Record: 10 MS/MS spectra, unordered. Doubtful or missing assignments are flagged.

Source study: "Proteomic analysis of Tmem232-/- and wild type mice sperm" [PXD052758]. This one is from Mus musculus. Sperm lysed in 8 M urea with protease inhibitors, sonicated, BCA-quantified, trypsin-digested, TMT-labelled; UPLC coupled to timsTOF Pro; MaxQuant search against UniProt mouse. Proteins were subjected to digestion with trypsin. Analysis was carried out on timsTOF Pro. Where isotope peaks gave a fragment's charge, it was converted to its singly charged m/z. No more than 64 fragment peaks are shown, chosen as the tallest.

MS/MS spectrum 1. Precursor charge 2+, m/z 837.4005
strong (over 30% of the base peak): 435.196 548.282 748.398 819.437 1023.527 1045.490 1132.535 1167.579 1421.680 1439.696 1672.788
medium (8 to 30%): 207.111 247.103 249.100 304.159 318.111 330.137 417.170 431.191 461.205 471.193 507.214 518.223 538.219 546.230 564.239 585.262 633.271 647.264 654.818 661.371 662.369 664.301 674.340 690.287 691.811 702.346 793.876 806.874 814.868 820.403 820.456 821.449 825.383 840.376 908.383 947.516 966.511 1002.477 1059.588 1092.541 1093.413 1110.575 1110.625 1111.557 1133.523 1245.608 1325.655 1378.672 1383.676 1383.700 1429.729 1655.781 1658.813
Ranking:
1) YERDSNFLTMLER	0.90
Calculated monoisotopic mass: 1672.7879 Da
Share of listed intensity explained: 13%
Source protein: Protein N-lysine methyltransferase METTL21A (Mettl21A, Q9CQL0)
Neutral mass: 1672.786 Da
Explained peaks: 1023.527 y8; 548.282 y4; 564.239 b4; 304.159 y2; 546.230 b4-18; 1092.541 y9-18

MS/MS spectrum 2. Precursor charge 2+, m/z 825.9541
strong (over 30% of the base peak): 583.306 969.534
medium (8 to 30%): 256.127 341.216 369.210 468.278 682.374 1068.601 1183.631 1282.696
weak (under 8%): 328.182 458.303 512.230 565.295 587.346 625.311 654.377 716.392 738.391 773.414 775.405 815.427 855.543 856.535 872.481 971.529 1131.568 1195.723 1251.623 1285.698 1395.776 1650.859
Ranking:
1) VLGESPVPHTM[Oxidation]LNLK	0.60
Neutral mass: 1649.894 Da
Explained peaks: 969.534 y8; 583.306 b6; 1068.601 y9; 682.374 b7; 872.481 y7; 565.295 b6-18

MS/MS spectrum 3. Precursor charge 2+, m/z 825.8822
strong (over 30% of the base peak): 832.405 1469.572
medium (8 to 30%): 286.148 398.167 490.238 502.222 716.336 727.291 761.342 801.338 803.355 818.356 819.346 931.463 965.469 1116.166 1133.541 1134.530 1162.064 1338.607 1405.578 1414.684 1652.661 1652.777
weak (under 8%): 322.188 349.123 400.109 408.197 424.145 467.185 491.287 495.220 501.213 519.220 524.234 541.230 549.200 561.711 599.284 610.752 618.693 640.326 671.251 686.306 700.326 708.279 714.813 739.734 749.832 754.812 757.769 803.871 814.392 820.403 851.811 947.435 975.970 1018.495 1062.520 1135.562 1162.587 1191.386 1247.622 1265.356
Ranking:
1) MSEGIDSVPEDVSGTK	0.90
Calculated monoisotopic mass: 1649.7454 Da
Share of listed intensity explained: 29%
Source protein: Fibrous sheath CABYR-binding protein (Fscb, A1EGX6)
Neutral mass: 1649.750 Da
Explained peaks: 832.405 y8; 801.338 b8-18; 1133.541 y11; 931.463 y9; 1414.684 y14-18; 819.346 b8; 491.287 y5; 408.197 y8-17^2; 814.392 y8-18; 1018.495 y10

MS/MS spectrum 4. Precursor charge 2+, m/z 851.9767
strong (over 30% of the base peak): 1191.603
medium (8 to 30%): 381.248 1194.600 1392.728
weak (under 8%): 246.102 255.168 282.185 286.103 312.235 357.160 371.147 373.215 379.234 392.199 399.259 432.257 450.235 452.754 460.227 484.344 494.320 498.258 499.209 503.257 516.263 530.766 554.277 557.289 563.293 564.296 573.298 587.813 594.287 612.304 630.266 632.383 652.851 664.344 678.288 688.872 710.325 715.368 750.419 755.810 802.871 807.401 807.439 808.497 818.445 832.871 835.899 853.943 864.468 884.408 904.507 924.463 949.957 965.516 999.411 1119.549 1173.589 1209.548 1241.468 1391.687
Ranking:
1) VVISLPETTVTMISGR	0.90
Calculated monoisotopic mass: 1701.9335 Da
Share of listed intensity explained: 45%
Neutral mass: 1701.939 Da
Explained peaks: 1191.603 y11; 381.248 b4-18; 965.516 y9; 664.344 y6; 399.259 b4; 864.468 y8; 652.851 y12^2; 563.293 y5; 1173.589 y11-18; 432.257 y4

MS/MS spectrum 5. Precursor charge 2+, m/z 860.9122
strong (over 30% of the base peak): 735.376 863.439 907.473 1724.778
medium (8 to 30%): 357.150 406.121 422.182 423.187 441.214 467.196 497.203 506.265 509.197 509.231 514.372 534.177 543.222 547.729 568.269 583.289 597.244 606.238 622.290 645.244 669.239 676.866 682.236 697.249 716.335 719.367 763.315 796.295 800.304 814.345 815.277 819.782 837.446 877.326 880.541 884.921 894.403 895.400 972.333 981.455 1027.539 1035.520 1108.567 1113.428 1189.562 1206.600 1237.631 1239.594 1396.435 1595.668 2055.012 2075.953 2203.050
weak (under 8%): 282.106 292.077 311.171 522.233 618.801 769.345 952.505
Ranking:
1) EDIQEAQPNLYSWK	0.60
Neutral mass: 1719.810 Da
Explained peaks: 907.473 y7; 814.345 b7; 597.244 b5-18; 1035.520 y8; 583.289 y4

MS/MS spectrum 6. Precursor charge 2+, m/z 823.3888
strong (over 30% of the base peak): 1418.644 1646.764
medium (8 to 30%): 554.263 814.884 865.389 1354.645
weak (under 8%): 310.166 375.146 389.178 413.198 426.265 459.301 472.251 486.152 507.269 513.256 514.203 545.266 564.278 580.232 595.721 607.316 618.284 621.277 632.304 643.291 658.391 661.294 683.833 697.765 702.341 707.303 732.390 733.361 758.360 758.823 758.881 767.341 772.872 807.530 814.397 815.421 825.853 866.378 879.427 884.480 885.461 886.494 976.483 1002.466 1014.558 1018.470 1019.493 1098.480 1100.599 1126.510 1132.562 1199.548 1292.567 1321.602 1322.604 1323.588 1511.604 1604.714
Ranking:
1) LNPPGQC[Carbamidomethyl]PLDPYM[Oxidation]K	0.90
Calculated monoisotopic mass: 1644.7640 Da
Share of listed intensity explained: 45%
Source protein: EF-hand domain-containing family member C2 (Efhc2, Q9D485)
Neutral mass: 1644.763 Da
Explained peaks: 1418.644 y12; 1354.645 y12-64; 554.263 y4; 814.884 precursor-17^2; 1322.604 y11 13C; 767.341 b7; 661.294 y11^2; 879.427 y7; 1321.602 y11; 607.316 b6; 814.397 precursor-18^2

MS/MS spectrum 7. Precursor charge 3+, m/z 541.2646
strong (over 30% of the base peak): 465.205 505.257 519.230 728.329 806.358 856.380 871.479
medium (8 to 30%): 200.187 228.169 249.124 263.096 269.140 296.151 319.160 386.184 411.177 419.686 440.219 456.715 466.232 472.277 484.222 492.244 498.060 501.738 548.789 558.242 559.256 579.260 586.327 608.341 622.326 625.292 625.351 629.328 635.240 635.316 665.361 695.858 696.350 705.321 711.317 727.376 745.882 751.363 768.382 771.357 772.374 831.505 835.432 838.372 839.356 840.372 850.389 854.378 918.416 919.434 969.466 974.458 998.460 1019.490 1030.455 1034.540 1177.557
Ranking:
1) MTFFSHWVNPEVK	0.90
Calculated monoisotopic mass: 1620.7759 Da
Share of listed intensity explained: 8%
Source protein: Protein SPATA31F3 (Spata31f3, Q80YD3)
Neutral mass: 1620.772 Da
Explained peaks: 871.479 y7; 472.277 y4; 745.882 y12^2; 586.327 y5; 228.169 y2-18

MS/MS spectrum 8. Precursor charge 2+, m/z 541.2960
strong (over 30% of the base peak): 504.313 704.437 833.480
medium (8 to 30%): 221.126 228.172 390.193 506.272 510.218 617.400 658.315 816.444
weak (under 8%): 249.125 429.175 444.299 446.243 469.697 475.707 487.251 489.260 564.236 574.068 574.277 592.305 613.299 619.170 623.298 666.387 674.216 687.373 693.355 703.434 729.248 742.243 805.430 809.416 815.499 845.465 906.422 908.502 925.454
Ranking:
1) TFESLPFLK	0.99
Calculated monoisotopic mass: 1080.5855 Da
Share of listed intensity explained: 56%
Source protein: Leucine rich repeat containing 37A (Lrrc37a, B1AWG4)
Neutral mass: 1080.577 Da
Explained peaks: 833.480 y7; 504.313 y4; 704.437 y6; 221.126 a2; 617.400 y5; 816.444 y7-17; 249.125 b2

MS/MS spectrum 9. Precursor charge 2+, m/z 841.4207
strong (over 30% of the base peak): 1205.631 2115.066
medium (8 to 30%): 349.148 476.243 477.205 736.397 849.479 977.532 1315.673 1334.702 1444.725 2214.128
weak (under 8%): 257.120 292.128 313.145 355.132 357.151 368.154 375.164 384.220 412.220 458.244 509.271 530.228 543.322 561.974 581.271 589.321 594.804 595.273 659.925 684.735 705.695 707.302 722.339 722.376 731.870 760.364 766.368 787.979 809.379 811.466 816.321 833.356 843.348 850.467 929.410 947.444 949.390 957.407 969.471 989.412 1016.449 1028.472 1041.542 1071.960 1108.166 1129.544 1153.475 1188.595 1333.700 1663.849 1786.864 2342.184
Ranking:
1) GYQQPMQLFIEATR	0.99
Calculated monoisotopic mass: 1680.8294 Da
Share of listed intensity explained: 52%
Neutral mass: 1680.827 Da
Explained peaks: 1205.631 y10; 1315.673 y11-18; 736.397 y6; 349.148 b3; 849.479 y7; 477.205 b4; 1334.702 y11 13C; 1444.725 y12-17; 476.243 y4; 977.532 y8; 1333.700 y11; 833.356 b7; 257.120 int QQ; 589.321 y5; 929.410 b8-17; 1188.595 b10-18; 816.321 b7-17; 722.376 y12-18^2; 594.804 y10-17^2; 292.128 int YQ

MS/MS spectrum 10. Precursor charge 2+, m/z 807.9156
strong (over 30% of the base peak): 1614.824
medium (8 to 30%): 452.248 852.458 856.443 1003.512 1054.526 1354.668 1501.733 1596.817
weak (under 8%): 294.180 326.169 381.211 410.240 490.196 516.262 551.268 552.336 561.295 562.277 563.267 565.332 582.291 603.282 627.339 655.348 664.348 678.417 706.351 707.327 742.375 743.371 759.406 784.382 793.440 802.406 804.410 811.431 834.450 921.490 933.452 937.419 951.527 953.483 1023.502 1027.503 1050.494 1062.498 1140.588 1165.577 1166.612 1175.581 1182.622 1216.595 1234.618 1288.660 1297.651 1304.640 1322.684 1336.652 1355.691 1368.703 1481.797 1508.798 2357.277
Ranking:
1) LFGDKTC[Carbamidomethyl]DLLASFK	0.99
Calculated monoisotopic mass: 1613.8123 Da
Share of listed intensity explained: 58%
Neutral mass: 1613.817 Da
Explained peaks: 1614.824 precursor; 1501.733 y13; 1354.668 y12; 1054.526 y9; 452.248 y4; 1297.651 y11; 953.483 y8; 1050.494 b9; 678.417 y6; 381.211 y3; 294.180 y2; 1165.577 y10-17; 937.419 b8; 1182.622 y10; 561.295 b5; 1336.652 y12-18; 793.440 y7; 565.332 y5; 582.291 b10^2; 1234.618 b11; 1304.640 b12-17; 742.375 y13-18^2; 490.196 int TC[Carbamidomethyl]DL; 1216.595 b11-18